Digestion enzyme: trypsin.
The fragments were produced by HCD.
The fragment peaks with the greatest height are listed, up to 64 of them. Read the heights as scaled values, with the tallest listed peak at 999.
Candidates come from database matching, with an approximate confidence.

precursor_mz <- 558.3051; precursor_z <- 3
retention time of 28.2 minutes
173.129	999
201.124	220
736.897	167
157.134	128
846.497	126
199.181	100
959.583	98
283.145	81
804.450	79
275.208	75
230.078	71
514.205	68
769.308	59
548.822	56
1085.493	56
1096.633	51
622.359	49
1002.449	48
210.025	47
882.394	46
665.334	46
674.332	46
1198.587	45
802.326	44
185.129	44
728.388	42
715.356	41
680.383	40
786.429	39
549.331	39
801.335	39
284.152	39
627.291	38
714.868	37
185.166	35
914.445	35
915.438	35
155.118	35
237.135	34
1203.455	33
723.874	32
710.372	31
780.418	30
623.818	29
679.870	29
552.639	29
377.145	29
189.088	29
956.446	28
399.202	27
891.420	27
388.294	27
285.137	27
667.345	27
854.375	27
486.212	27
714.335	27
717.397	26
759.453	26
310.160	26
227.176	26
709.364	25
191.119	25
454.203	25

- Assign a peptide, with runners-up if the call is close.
  TVNDFHLSLEEIKK (secure, 99%)

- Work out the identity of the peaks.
  - y2, 275.208
- y3, 388.294
- y6, 759.453
- y7, 846.497
- y8, 959.583
- y9, 1096.633
- y9^2, 548.822
- y10^2, 622.359
- y11^2, 679.870
- y12^2, 736.897
- y13^2, 786.429
- b2, 201.124
- b8, 914.445
- y12-NH3^2, 728.388
- a2, 173.129
- int(ND), 230.078
- int(FH), 285.137
- int(NDF), 377.145
- int(NDFH), 514.205

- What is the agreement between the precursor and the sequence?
  m/z calculated: 558.3017. Resulting error: +6.1 ppm.

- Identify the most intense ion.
  At m/z 173.129 the ion is a2, which denotes the first 2 residues (TV), charge 1+, minus CO.

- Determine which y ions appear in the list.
  y2, y3, y6, y7, y8, y9, y10, y11, y12 and y13.